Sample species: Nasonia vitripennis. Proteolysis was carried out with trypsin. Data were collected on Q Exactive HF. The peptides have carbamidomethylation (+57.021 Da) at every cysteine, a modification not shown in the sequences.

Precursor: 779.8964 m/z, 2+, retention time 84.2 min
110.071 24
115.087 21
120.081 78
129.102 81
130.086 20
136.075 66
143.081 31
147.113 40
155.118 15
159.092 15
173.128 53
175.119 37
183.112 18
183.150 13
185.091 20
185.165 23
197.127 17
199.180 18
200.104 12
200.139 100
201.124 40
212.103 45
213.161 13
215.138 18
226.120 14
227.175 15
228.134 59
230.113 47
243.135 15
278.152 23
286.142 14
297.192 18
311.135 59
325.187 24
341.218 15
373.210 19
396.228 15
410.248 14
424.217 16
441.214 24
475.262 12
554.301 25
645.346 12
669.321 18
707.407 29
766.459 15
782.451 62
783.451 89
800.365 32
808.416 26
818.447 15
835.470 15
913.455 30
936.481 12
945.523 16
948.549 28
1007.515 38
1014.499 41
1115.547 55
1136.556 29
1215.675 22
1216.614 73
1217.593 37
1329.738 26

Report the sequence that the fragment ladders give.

Precursor: m/z 779.8964; charge: 2+; neutral mass: 1557.778 Da.

The y series is read from the C-terminus and starts from water plus a proton (19.018):
y1 147.113: +128.095 = K
y2 278.152: +131.039 = M
y3 441.214: +163.062 = Y
y4 554.301: +113.087 = L/I
y5 669.321: +115.020 = D
y6 800.365: +131.044 = M
y7 913.455: +113.090 = L/I
y8 1014.499: +101.044 = T
y9 1115.547: +101.048 = T
From the last y ion to the whole peptide (MH+): 443.24 = a stretch of undetermined residues

The b series is read from the N-terminus and starts from a proton (1.007):
b2 143.081: +142.074 = maybe A + A
b3 230.113: +87.032 = S

Across the two ladders, b 230.113 to the complement of y 1115.547: 214.13 = a gap (could be L/I + T, in either order)

Putting the steps together: <gap 142.074>S<gap 214.13>TTLMDLYMK. This is not a full sequence. Read L as L or I.

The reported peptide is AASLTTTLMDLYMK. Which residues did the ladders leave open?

AA weighs 142.074, for the gap of 142.074.
LT weighs 214.132, for the gap of 214.13.
Whole peptide: calculated 1557.778 Da, measured 1557.778.

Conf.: 99%
Interpreted peaks: 147.113 [y1 +K]; 278.152 [y2 +M]; 441.214 [y3 +Y]; 554.301 [y4 +L]; 669.321 [y5 +D]; 800.365 [y6 +M]; 913.455 [y7 +L]; 1014.499 [y8 +T]; 1115.547 [y9 +T]; 143.081 [b2 +AA]; 230.113 [b3 +S]; 129.102 [y1-H2O]; 130.086 [y1-NH3]; 212.103 [b3-H2O]; 325.187 [b4-H2O]; 115.087 [a2]; 373.210 [internal ASLT]; 136.075 [immonium Y]
Further peaks fit a co-eluting peptide: VLGLHFVGPNAGEVIQGFATAIK, charge 3, m/z 780.10; its peaks: 213.161 [b2]; 707.407 [y7]; 766.459 [b7]; 835.470 [y8]; 948.549 [y9]